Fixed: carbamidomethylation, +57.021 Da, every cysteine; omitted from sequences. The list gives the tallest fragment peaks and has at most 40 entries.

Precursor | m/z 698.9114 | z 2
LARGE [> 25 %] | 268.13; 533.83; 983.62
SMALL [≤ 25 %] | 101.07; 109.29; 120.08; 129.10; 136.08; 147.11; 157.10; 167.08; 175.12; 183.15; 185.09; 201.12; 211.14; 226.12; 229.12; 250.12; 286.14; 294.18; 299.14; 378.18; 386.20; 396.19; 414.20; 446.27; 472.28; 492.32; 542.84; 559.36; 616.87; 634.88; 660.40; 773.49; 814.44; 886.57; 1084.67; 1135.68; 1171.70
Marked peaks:
- 175.12: y1 +R
- 446.27: y4 +AVT
- 559.36: y5 +I
- 660.40: y6 +T
- 773.49: y7 +I
- 886.57: y8 +L
- 983.62: y9 +P
- 492.32: y9 2+
- 1084.67: y10 +T
- 542.84: y10 2+
- 1171.70: y11 +S
- 634.88: y12 2+ +P
- 226.12: b3 +GAP
- 414.20: b5 +ST
- 533.83: y10-H2O 2+
- 396.19: b5-H2O
- 101.07: a2
- 386.20: a5
- 157.10: int. PS-CO
- 167.08: int. PS-H2O
- 183.15: int. PL-CO
- 185.09: int. PS
- 201.12: int. VT
- 211.14: int. PL
- 268.13: int. PST-H2O
- 286.14: int. PST
Match: GAPSTPLITIAVTR
Match confidence: high
Mods: none
Molecular formula: C62H109N17O19
Cleavages seen: 10 of 13
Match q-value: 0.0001
Organism: Marchantia polymorpha
Stretches of unproven order: G1-A2, A11-T13

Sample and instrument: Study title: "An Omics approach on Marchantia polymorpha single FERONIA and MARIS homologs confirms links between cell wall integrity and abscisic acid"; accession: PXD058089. The sample is from Marchantia polymorpha. Sample details: run type: fraction series; material: thallus with rhizoids; pooled conditions: Tak-1, Tak-2, Mpfer-1, Mpmri-1; extract: strong cation exchange fractionation; fraction: SCX fraction 5. Cleavage enzyme: trypsin. MS/MS on Q Exactive Plus, fragmentation by HCD.